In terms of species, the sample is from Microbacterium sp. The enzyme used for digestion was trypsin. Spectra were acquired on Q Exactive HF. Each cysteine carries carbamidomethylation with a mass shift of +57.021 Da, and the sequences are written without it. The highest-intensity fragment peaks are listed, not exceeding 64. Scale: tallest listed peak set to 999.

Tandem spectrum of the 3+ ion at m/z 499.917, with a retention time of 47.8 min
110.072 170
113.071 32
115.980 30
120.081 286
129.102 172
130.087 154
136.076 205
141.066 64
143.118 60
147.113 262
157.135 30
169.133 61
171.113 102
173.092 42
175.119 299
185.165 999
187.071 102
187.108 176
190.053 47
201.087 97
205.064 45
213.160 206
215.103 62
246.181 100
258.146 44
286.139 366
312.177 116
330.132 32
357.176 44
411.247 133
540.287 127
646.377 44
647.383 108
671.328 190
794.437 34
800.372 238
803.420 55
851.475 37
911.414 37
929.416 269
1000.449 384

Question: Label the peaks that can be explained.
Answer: 185.17 is a(2); 1000.45 is y(8); 286.14 is internal-VAD; 175.12 is y(1); 929.42 is y(7); 800.37 is y(6); 213.16 is b(2); 671.33 is y(5); 187.11 is internal-DV-CO; 110.07 is Imm-H; 411.25 is y(3); 540.29 is y(4); 312.18 is y(2); 187.07 is internal-AD; 171.11 is internal-VA; 201.09 is internal-AE; 215.10 is internal-DV; 143.12 is internal-VA-CO; 357.18 is internal-ADVA; 173.09 is internal-AE-CO; 911.41 is y(7)-H2O; 330.13 is internal-AEE

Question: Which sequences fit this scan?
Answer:
  LVADVAEEMEVHR	high, 99%

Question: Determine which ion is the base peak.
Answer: The ion at m/z 185.165 is a(2), corresponding to the first 2 residues (LV), charge 1+, minus CO.